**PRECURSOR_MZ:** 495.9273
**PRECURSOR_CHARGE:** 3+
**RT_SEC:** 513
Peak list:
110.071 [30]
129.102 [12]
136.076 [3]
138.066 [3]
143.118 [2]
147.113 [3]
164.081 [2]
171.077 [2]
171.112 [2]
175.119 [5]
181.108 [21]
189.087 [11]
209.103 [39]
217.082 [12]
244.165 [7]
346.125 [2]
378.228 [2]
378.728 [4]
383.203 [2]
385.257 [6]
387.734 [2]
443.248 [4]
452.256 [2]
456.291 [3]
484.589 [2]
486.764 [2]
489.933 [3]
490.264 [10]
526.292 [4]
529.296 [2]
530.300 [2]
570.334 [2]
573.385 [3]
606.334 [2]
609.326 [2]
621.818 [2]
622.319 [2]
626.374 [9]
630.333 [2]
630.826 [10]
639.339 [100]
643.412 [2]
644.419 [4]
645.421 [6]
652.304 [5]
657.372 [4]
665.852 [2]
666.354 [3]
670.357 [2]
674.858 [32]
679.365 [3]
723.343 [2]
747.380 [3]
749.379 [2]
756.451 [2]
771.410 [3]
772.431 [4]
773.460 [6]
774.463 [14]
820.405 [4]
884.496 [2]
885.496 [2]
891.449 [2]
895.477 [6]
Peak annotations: {"639.339": "y11^2", "209.103": "b2", "674.858": "y12^2", "110.071": "immonium H", "181.108": "a2", "630.826": "y11-NH3^2", "626.374": "y5", "895.477": "y8", "652.304": "int. PERPGD", "175.119": "y1", "526.292": "y9^2", "666.354": "y12-H2O^2 iso1", "383.203": "int. PER", "630.333": "y11-H2O^2", "665.852": "y12-H2O^2"}
Shortlist:
  HAPERPGDVKHSR (confidence 99%)
Formula: C62H100N24O19 | Error: +0.3 ppm | Bonds covered: 6 of 12 | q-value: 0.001 | Protein: NAD-dependent epimerase/dehydratase (Amuc_0029, B2UL87) | Position in protein: 262-274 | Species: Akkermansia muciniphila | Measured neutral mass: 1484.760 Da | Specificity: one end was not made by the enzyme

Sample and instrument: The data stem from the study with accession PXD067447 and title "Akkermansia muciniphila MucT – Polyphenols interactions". The sample originates from Akkermansia muciniphila ATCC BAA-835. Conditions of this sample: strain: MucT (ATCC BAA-835); material: cells; medium: basal medium; treatment: vehicle control; time: 21 h. Peptides were generated by digestion with trypsin. Spectra were acquired by HCD fragmentation; the instrument was Orbitrap Exploris 480.